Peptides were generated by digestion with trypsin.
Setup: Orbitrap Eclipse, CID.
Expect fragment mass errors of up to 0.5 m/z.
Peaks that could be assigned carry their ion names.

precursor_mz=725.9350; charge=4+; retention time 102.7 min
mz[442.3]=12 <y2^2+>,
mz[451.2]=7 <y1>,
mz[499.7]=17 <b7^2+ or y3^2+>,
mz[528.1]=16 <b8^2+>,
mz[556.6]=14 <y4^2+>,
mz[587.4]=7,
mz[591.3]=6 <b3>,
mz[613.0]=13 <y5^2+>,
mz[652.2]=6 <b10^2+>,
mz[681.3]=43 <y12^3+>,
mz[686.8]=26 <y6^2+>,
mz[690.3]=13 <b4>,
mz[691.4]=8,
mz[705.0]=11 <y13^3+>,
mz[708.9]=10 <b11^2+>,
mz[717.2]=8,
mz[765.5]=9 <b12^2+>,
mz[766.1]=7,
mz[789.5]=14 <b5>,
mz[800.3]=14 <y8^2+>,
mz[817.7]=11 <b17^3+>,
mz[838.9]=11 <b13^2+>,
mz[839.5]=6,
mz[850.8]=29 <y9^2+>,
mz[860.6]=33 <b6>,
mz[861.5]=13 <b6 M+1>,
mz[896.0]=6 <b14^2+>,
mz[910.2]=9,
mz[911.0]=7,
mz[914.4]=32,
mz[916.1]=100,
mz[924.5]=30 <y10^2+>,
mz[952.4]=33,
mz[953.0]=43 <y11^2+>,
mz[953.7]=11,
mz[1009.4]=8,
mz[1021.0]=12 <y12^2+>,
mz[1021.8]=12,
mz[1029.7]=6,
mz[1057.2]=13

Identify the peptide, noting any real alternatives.
#1 (+304.21)-TANVVAHGFTNLFILDK(+304.21)K(+304.21)	99%